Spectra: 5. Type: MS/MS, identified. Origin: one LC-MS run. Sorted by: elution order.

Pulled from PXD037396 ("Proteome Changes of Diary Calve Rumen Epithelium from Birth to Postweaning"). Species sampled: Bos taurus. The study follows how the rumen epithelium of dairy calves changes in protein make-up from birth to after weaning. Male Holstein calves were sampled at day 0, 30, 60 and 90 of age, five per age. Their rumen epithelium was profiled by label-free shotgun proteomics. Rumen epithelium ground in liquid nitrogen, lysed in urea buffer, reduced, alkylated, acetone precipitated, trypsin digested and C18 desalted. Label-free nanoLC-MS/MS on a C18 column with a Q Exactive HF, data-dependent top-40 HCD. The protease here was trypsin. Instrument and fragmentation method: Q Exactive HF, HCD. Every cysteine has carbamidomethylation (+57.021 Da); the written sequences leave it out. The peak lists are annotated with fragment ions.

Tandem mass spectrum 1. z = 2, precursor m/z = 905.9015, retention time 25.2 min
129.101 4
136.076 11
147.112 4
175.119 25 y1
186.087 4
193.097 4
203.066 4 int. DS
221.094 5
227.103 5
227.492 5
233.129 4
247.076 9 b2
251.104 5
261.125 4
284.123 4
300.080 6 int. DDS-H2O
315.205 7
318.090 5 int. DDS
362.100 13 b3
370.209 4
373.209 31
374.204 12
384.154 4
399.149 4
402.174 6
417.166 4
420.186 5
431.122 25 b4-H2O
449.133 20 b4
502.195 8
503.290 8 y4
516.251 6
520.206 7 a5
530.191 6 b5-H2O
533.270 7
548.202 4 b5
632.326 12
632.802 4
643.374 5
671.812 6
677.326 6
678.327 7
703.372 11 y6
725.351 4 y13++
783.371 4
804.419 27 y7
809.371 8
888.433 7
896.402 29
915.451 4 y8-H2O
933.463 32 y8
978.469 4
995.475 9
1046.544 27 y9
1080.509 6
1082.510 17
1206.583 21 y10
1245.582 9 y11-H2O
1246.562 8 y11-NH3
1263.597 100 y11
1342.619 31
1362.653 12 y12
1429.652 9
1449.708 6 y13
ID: MDDSVGCLETAEEAKR [99%]

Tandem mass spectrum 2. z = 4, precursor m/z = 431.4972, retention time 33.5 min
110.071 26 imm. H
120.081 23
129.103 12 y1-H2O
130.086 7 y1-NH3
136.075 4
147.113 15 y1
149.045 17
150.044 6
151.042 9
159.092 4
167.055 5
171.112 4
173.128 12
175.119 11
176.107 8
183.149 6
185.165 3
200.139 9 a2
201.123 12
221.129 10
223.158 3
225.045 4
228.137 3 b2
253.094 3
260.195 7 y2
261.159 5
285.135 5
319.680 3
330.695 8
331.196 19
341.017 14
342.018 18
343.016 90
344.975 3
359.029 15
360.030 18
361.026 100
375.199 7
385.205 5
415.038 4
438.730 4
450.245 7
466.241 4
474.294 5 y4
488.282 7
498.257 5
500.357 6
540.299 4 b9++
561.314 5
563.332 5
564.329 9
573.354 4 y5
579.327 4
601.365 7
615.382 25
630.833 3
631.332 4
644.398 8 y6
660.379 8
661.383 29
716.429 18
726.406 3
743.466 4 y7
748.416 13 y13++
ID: NIDHHILHVAVDVIK [90%]

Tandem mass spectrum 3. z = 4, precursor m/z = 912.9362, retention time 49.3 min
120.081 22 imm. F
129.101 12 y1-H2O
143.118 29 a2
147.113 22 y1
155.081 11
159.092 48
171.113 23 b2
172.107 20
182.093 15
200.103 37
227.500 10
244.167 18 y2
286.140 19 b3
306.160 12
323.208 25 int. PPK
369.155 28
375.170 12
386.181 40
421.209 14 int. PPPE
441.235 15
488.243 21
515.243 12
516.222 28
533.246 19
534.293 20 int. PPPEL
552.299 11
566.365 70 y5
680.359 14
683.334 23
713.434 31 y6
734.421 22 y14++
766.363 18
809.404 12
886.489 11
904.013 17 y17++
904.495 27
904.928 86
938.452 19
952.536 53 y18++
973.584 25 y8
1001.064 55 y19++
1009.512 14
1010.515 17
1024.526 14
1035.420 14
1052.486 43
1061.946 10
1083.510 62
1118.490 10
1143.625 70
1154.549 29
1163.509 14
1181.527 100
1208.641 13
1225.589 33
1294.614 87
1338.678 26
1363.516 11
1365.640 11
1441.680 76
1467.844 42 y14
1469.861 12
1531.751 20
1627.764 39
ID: AVDPTCKPSPCDCCPPPELPGGPSVFIFPPKPK [90%]

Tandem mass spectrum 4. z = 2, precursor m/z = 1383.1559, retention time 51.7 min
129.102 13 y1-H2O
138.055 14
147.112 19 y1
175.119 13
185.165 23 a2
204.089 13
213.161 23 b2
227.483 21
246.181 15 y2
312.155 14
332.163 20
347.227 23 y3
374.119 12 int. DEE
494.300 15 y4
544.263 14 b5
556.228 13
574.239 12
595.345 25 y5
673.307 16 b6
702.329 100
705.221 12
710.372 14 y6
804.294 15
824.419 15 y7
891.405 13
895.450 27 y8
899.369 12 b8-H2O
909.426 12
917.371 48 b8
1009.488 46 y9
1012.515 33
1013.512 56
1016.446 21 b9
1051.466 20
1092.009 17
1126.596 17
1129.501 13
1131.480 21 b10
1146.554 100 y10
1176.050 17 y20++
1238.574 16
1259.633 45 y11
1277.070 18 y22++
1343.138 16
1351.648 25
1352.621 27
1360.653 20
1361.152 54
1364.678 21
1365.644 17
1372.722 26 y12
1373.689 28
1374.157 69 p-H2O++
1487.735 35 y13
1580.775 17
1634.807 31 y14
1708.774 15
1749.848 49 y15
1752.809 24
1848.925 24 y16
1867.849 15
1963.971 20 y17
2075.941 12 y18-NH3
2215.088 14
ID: VLSDEEEDVDFDIIHNANDTFTVK [90%]

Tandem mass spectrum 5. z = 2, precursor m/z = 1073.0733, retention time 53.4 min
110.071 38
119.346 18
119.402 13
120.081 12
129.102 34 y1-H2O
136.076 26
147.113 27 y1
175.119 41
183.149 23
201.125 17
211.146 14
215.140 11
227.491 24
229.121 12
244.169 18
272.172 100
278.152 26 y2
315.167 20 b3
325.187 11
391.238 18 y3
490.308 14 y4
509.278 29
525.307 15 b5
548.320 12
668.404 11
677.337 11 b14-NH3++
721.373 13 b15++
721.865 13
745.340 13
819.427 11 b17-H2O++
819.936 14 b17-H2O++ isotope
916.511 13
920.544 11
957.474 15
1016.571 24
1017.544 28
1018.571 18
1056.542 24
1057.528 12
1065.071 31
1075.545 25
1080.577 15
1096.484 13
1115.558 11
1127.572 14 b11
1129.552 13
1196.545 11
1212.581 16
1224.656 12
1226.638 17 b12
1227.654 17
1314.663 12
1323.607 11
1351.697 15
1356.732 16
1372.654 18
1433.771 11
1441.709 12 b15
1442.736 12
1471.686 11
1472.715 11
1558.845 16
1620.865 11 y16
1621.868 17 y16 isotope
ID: KGEPISTEDLGVSGALTVLMK [90%]